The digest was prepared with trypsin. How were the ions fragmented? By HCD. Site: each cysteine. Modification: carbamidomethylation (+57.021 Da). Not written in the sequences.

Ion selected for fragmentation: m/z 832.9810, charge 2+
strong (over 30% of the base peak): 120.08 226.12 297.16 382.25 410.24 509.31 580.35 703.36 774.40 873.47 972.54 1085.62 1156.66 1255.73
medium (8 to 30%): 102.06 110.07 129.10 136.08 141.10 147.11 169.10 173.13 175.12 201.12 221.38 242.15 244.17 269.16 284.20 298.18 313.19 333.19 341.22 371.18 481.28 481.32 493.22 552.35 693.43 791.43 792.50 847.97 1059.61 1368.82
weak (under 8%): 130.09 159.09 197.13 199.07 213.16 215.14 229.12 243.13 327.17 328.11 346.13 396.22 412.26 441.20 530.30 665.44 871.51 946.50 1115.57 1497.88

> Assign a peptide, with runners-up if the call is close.
PAGALVALVVAPLCWK
Conf.: confident, 99%

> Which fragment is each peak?
y1-H2O at 129.10 | y1-NH3 at 130.09 | a2 at 141.10 | y1 at 147.11 | W immonium at 159.09 | b2 at 169.10 | internal-LV at 213.16 | b3 at 226.12 | internal-GAL at 242.15 | a4 at 269.16 | internal-ALV at 284.20 | b4 at 297.16 | internal-AGAL at 313.19 | y2 at 333.19 | internal-GALV at 341.22 | internal-PLC at 371.18 | a5 at 382.25 | b5 at 410.24 | a6 at 481.32 | y3 at 493.22 | b6 at 509.31 | a7 at 552.35 | b7 at 580.35 | a8 at 665.44 | b8 at 693.43 | y5 at 703.36 | y6 at 774.40 | b9 at 792.50 | y7 at 873.47 | y8 at 972.54 | y9 at 1085.62 | y10 at 1156.66 | y11 at 1255.73 | y12 at 1368.82

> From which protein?
Peroxisomal leader peptide-processing protease (TYSND1, Q2T9J0), residues 271 to 286.

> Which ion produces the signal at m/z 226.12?
Identity of m/z 226.12: b3 - the first 3 residues (PAG), charge 1+.